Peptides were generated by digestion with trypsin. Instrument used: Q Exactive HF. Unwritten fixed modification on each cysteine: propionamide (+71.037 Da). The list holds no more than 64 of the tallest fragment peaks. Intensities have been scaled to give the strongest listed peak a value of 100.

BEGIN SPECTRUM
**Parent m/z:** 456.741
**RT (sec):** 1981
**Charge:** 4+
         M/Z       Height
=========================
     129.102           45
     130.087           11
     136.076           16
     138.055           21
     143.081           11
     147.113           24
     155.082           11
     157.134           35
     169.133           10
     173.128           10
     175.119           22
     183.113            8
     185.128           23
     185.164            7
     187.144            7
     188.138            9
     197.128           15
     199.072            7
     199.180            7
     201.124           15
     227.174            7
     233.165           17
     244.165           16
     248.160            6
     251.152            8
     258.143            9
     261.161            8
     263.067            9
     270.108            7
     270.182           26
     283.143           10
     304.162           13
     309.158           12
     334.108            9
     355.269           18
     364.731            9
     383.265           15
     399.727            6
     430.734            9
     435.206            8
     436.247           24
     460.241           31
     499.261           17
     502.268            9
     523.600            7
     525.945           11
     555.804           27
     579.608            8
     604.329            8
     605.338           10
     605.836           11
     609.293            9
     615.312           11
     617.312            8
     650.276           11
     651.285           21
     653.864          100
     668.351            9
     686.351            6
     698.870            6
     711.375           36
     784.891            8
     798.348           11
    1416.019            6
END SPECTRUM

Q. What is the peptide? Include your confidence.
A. {"IAAM[+15.9949]DPVIHSALREER": "firm"}

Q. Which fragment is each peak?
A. y1 = 175.119, y2 = 304.162, y7^2+ = 430.734, y8^2+ = 499.261, y9^2+ = 555.804, y10^2+ = 605.338, y11^2+ = 653.864, y11^3+ = 436.247, y12^2+ = 711.375, y13^2+ = 784.891, y13^3+ = 523.600, b2 = 185.128, a2 = 157.134, internal AM[+15.9949]D = 334.108, y10^2+ M+1 = 605.836